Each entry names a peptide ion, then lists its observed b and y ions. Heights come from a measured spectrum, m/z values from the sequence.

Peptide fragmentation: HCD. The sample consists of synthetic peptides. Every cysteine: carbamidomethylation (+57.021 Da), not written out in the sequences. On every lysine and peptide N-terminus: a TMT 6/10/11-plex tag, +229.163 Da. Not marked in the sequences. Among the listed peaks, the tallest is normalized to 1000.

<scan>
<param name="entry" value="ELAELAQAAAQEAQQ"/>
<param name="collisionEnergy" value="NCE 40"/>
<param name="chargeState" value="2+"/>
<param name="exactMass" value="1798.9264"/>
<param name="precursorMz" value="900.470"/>
<masses>147.076 275.135 346.172 359.213 472.297 543.334 672.377 785.461 856.498 984.556 1055.593 1126.631 1197.668</masses>
<heights>180 40 20 280 250 300 1000 610 400 190 110 50 20</heights>
<annotation>"y1" "y2" "y3" "b1" "b2" "b3" "b4" "b5" "b6" "b7" "b8" "b9" "b10"</annotation>
</scan>

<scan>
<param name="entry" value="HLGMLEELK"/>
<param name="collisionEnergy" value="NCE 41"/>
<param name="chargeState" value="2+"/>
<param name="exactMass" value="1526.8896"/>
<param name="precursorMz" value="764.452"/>
<masses>367.229 376.276 480.313 489.360 537.335 618.402 668.375 747.445 781.459 860.529 910.502 1039.544 1048.591 1161.675</masses>
<heights>1000 490 260 280 340 190 210 90 110 60 130 130 160 120</heights>
<annotation>"b1" "y1" "b2" "y2" "b3" "y3" "b4" "y4" "b5" "y5" "b6" "b7" "y7" "y8"</annotation>
</scan>

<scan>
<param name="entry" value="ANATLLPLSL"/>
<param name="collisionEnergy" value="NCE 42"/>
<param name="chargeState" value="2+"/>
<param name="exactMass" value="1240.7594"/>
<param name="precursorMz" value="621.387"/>
<masses>132.102 219.134 301.207 332.218 415.250 429.271 486.287 587.335 700.419 813.503</masses>
<heights>90 200 80 20 130 90 260 960 1000 400</heights>
<annotation>"y1" "y2" "b1" "y3" "b2" "y4" "b3" "b4" "b5" "b6"</annotation>
</scan>

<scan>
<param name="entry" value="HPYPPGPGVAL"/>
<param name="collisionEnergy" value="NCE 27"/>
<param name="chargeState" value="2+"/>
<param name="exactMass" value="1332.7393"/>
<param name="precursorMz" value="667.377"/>
<masses>132.102 203.139 302.207 367.229 439.740 456.282 464.282 488.266 513.303 516.777 566.311 601.830 610.356 627.345 707.409 724.398 821.451 878.472 967.525 1032.546 1131.615</masses>
<heights>10 50 10 170 50 140 20 10 30 430 750 570 80 1000 570 70 10 150 20 30 30</heights>
<annotation>"y1" "y2" "y3" "b1" "b6 2+" "y5" "b2" "b7 2+" "y6" "b8 2+" "b9 2+" "b10 2+" "y7" "b3" "y8" "b4" "b5" "b6" "y10" "b8" "b9"</annotation>
</scan>

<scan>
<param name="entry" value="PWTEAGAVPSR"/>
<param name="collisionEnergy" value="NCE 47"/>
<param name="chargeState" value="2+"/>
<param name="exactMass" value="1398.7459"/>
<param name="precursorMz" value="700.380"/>
<masses>175.119 262.151 327.223 329.188 359.204 458.272 513.302 529.309 586.331 614.350 657.368 743.393 786.410 814.430 871.451 887.458 942.488 1073.537</masses>
<heights>1000 70 50 50 590 100 240 40 160 210 290 410 100 220 550 80 160 70</heights>
<annotation>"y1" "y2" "b1" "y7 2+" "y3" "y4" "b2" "y5" "y6" "b3" "y7" "b4" "y8" "b5" "b6" "y9" "b7" "y10"</annotation>
</scan>

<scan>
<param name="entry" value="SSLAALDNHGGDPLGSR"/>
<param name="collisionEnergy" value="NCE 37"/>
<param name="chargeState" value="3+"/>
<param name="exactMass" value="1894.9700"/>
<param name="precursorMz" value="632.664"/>
<masses>175.119 262.151 317.202 319.172 404.234 432.257 448.223 505.244 517.318 529.309 562.758 569.806 588.355 598.317 626.828 644.336 659.393 684.341 701.358 732.868 758.379 772.477 861.436 887.504 895.438 1001.547 1009.481 1124.508</masses>
<heights>100 10 30 40 60 10 130 30 140 1000 10 30 290 40 20 20 350 190 70 10 380 90 30 290 50 180 30 30</heights>
<annotation>"y1" "y2" "b1" "y3" "b2" "y4" "y9 2+" "y10 2+" "b3" "y5" "y11 2+" "b9 2+" "b4" "b10 2+" "b11 2+" "y6" "b5" "b12 2+" "y7" "b13 2+" "y8" "b6" "b16 2+" "b7" "y9" "b8" "y10" "y11"</annotation>
</scan>

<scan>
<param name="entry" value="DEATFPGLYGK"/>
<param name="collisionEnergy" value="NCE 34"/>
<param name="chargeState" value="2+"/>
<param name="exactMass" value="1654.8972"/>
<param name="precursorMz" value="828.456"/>
<masses>345.197 376.276 432.263 433.297 474.240 505.797 545.277 596.361 646.325 709.445 766.466 793.393 863.519 890.446 947.467 1010.587 1060.551 1111.635 1182.672 1223.615 1280.636 1311.715</masses>
<heights>330 180 20 420 410 10 360 350 620 90 110 540 1000 30 80 150 80 60 40 30 10 20</heights>
<annotation>"b1" "y1" "y6 2+" "y2" "b2" "y7 2+" "b3" "y3" "b4" "y4" "y5" "b5" "y6" "b6" "b7" "y7" "b8" "y8" "y9" "b9" "b10" "y10"</annotation>
</scan>

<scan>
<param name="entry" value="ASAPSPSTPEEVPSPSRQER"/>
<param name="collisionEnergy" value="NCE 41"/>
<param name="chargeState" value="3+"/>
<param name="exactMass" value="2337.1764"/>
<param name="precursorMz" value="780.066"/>
<masses>175.119 294.664 301.207 304.162 386.707 388.239 430.223 432.220 459.276 478.749 528.283 556.329 592.805 643.361 657.326 705.852 756.376 772.406 827.446 848.418 859.438 891.935 928.494 940.461 956.491 975.979 1019.495 1055.559 1082.540 1283.632 1410.697</masses>
<heights>440 20 320 40 90 530 40 80 1000 360 400 80 150 960 20 240 90 50 220 160 30 40 280 390 220 30 40 90 50 50 50</heights>
<annotation>"y1" "y4 2+" "b1" "y2" "y6 2+" "b2" "y7 2+" "y3" "b3" "y8 2+" "y9 2+" "b4" "y10 2+" "b5" "y11 2+" "y12 2+" "y13 2+" "y6" "b7" "y15 2+" "y7" "y16 2+" "b8" "y17 2+" "y8" "y18 2+" "y19 2+" "y9" "b19 2+" "b11" "y12"</annotation>
</scan>

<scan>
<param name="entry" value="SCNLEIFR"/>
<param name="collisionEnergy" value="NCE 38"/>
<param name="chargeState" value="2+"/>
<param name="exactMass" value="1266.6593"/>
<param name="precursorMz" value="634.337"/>
<masses>175.119 317.202 322.187 435.271 477.233 564.314 591.276 677.398 704.360 791.441 833.402 946.487 951.472 1093.555</masses>
<heights>930 180 140 410 120 70 480 100 350 60 1000 270 100 120</heights>
<annotation>"y1" "b1" "y2" "y3" "b2" "y4" "b3" "y5" "b4" "y6" "b5" "b6" "y7" "b7"</annotation>
</scan>

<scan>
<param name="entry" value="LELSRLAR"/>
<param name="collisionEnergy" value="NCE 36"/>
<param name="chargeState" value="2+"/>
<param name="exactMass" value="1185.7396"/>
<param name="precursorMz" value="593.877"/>
<masses>175.119 246.156 343.254 358.232 359.240 414.761 471.303 472.297 506.821 515.341 602.373 672.413 715.457 828.514 844.500 941.598 1012.635</masses>
<heights>1000 53 474 263 105 421 105 684 421 842 105 105 158 158 263 105 895</heights>
<annotation>"y1" "y2" "b1" "y6 2+" "y3" "b5 2+" "b6 2+" "b2" "b7 2+" "y4" "y5" "b4" "y6" "b5" "y7" "b6" "b7"</annotation>
</scan>